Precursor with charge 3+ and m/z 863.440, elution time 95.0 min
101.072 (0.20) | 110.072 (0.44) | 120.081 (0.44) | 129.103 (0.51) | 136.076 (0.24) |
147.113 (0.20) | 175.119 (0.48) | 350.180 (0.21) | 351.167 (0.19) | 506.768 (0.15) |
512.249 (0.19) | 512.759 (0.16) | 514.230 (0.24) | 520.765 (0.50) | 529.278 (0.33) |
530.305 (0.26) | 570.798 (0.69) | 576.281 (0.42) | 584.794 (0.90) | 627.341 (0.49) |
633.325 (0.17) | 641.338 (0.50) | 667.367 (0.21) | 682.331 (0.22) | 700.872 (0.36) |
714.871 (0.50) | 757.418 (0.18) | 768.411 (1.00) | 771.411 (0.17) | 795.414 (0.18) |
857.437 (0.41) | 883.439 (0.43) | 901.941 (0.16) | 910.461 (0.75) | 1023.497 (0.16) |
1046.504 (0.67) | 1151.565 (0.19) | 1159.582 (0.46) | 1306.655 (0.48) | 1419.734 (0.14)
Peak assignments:
  101.072 immonium Q
  110.072 immonium H
  120.081 immonium F
  136.076 immonium Y
  175.119 y1
  350.180 b5++
  512.249 b8-NH3++
  520.765 b8++
  530.305 y4
  576.281 b9-NH3++
  584.794 b9++
  641.338 b10++
  667.367 y5
  682.331 b5-NH3
  714.871 b11++
  768.411 y6
  771.411 b12++
  795.414 b6-NH3
  857.437 precursor-NH3+++
  883.439 y7
  901.941 b14-NH3++
  910.461 b14++
  1023.497 b8-NH3
  1046.504 y8
  1151.565 b9-NH3
  1159.582 y9
  1306.655 y10
  1419.734 y11
Assignment: RRQEELNNQLFLYDTHQNLR selected as M+1
Confidence in the match: 90%
Modifications: none | Monoisotopic mass: 2586.3051 Da | Share of listed intensity explained: 75% | Bond coverage: 11 of 19 | From protein: 1-phosphatidylinositol 4,5-bisphosphate phosphodiesterase gamma-2 (PLCG2, P16885) | Protein positions: 1205-1224 | Protein's organism: Homo sapiens

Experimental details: Species sampled: Homo sapiens. Sample details: material: peripheral blood mononuclear cells; treatment: untreated control; extract: cytoplasmic proteins; method: LC-MS/MS, Q Exactive. Peptides were produced with trypsin as the protease. Fragmentation: HCD.